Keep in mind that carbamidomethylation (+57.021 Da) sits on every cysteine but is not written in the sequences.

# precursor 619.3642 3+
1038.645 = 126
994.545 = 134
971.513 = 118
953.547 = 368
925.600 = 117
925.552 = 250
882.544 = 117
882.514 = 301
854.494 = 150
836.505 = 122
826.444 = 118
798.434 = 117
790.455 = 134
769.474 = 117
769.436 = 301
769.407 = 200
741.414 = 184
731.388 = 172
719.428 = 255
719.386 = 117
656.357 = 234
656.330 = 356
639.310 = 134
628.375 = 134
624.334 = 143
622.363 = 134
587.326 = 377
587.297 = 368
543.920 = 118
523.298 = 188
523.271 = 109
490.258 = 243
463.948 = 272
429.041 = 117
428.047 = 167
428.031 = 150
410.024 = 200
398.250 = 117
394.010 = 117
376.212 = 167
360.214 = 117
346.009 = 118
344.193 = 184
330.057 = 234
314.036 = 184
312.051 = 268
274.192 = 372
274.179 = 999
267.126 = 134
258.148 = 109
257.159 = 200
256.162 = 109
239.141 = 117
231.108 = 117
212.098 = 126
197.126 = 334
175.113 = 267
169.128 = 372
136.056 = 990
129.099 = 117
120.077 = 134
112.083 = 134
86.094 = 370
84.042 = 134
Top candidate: QLREELLAIAPVFTQK
Match confidence: 0.99
Calculated monoisotopic mass: 1855.0567 Da; Precursor error: +7.6 ppm; Neutral mass: 1855.071 Da
Marked peaks:
* 86.094 = imm L/I
* 258.148 = y2-NH3
* 360.214 = y6++
* 376.212 = y3
* 398.250 = b3
* 523.298 = y4
* 622.363 = y5
* 639.310 = b5-NH3
* 656.330 = b5
* 719.428 = y6
* 769.407 = b6
* 790.455 = y7
* 882.514 = b7
* 925.552 = a8
* 953.547 = b8

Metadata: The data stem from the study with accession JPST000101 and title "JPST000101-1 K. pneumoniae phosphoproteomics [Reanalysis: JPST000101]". Species of origin: Klebsiella pneumoniae. Digested with trypsin. Recorded on TripleTOF 5600.